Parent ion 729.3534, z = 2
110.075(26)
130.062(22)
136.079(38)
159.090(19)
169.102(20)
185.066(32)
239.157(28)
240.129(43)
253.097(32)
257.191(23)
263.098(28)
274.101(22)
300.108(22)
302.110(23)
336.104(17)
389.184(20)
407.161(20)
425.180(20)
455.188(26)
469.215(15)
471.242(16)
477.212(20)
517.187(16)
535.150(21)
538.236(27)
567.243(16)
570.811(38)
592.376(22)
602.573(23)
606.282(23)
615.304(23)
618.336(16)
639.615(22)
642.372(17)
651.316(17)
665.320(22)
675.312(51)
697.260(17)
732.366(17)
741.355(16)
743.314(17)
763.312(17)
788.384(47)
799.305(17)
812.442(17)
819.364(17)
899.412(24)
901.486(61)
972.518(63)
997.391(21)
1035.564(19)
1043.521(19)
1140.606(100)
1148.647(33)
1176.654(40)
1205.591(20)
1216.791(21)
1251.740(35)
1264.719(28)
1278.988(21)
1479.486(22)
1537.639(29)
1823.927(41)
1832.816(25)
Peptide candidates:
1. DSDPAAIIHDFEK	99%
Mods: none
Chemical formula: C64H96N16O23
Taxon: Homo sapiens
Identified fragments:
* 538.24 = y4
* 675.31 = y5
* 788.38 = y6
* 901.49 = y7
* 972.52 = y8
* 1043.52 = y9
* 1140.61 = y10
* 570.81 = y10++

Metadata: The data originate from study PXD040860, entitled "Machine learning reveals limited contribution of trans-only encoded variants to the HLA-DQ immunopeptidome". Organism(s): Homo sapiens. Conditions of this sample: run type: fraction series; strain: IHW09023; material: HLA-homozygous B lymphoblastoid cells; medium: RPMI with 15% fetal bovine serum and sodium pyruvate; extract: HLA-DQ-bound peptides (SPVL3 antibody affinity eluate); fraction: RP-HPLC fraction 22. The analysis was done without digesting the sample with a protease. Instrument | TripleTOF 5600.